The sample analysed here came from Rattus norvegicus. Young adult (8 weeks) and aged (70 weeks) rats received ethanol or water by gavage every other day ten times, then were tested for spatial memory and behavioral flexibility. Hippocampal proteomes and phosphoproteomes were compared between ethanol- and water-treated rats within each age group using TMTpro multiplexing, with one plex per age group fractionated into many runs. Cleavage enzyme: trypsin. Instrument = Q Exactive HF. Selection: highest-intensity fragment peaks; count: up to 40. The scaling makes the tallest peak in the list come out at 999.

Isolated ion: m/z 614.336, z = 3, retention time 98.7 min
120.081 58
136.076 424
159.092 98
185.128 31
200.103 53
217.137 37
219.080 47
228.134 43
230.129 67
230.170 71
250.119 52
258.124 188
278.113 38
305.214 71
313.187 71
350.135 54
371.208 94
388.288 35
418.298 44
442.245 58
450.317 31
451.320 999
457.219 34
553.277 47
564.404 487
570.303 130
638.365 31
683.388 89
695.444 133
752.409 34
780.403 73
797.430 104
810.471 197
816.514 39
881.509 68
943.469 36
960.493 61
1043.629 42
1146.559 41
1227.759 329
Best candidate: WAIAQLNYADMLK(tmtpro) (confidence 99%)
PTMs: a TMTpro tag on K13
Chemical formula: C79[13C]7H134N18[15N]2O22S
Matched intensity: 82%
Order taken from the database: W1-A2
Peak annotations: 136.076 = imm(Y) | 159.092 = imm(W) | 185.128 = internal-AI | 200.103 = internal-AQ | 228.134 = internal-LN | 230.129 = a2 | 250.119 = internal-NY-CO | 258.124 = b2 | 278.113 = internal-NY | 305.214 = cleaved tag | 313.187 = internal-IAQ | 350.135 = internal-YAD | 371.208 = b3 | 442.245 = b4 | 451.320 = y1 | 553.277 = b5-NH3 | 564.404 = y2 | 570.303 = b5 | 683.388 = b6 | 695.444 = y3 | 780.403 = b7-NH3 | 797.430 = b7 | 810.471 = y4 | 881.509 = y5 | 943.469 = b8-NH3 | 960.493 = b8 | 1146.559 = b10